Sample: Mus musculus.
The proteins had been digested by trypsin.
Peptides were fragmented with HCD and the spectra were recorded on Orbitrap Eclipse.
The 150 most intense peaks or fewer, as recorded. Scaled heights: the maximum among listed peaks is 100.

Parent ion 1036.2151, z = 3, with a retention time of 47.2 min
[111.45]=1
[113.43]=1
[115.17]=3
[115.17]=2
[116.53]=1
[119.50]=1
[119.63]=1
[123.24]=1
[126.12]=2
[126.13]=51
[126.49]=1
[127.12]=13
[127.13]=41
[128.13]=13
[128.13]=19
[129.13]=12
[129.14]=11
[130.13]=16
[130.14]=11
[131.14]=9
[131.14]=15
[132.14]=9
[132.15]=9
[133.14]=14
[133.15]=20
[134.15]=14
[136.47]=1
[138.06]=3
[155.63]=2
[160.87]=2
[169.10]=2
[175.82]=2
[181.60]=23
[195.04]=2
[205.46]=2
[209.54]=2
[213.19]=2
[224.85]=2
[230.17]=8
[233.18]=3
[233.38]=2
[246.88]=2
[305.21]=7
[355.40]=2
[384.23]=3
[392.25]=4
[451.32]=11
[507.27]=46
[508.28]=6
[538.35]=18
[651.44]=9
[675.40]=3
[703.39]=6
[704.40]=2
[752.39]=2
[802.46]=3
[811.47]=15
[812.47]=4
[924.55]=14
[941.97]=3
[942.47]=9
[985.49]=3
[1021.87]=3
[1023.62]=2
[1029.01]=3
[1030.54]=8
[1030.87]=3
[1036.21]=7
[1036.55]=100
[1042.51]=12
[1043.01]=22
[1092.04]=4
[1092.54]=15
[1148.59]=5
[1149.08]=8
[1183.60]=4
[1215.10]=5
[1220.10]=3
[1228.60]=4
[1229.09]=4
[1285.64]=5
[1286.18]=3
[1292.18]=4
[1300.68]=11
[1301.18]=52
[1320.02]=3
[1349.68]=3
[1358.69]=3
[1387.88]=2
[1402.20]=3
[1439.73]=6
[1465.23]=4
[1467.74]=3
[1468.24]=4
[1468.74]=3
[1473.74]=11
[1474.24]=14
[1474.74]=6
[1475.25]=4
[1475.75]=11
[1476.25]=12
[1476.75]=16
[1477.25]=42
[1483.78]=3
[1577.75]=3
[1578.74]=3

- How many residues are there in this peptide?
  Peptide length = 22 residues.

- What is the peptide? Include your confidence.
  * [TMTpro]-SDPVVSYRETVSEESNVLC[Carbamidomethyl]LSK[TMTpro] (confidence 0.99)

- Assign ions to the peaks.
  y1 at 451.32, y2 at 538.35, y3 at 651.44, y4 at 811.47, y5 at 924.55, y6 at 1023.62, y20^2+ at 1300.68, b1 at 392.25, b2 at 507.27, b4 at 703.39, b5 at 802.46, b14^2+ at 941.97, b15^2+ at 985.49, b16^2+ at 1042.51, b17^2+ at 1092.04, b18^2+ at 1148.59, b19^2+ at 1228.60, y20-17^2+ at 1292.18, y21-17^2+ at 1349.68, a4 at 675.40, p-17^3+ at 1030.54, p^3+ at 1036.21, intact tag at 305.21, tag reporter at 126.12, tag reporter at 126.13, tag reporter at 127.12, tag reporter at 127.13, tag reporter at 128.13, tag reporter at 128.13, tag reporter at 129.13, tag reporter at 129.14, tag reporter at 130.13, tag reporter at 130.14, tag reporter at 131.14, tag reporter at 131.14, tag reporter at 132.14, tag reporter at 132.15, tag reporter at 133.14, tag reporter at 133.15, tag reporter at 134.15, b2 isotope at 508.28, b4 isotope at 704.40, y4 isotope at 812.47, p-17^3+ isotope at 1030.87, b16^2+ isotope at 1043.01, b18^2+ isotope at 1149.08, b19^2+ isotope at 1229.09

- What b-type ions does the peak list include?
  b1, b2, b4, b5, b14, b15, b16, b17, b18 and b19.

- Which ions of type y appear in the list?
  y1, y2, y3, y4, y5, y6 and y20.

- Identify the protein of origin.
  Elongation factor 2 (Eef2, P58252), residues 573 to 594.

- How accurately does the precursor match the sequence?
  +2.7 ppm, based on a calculated m/z of 1036.2123.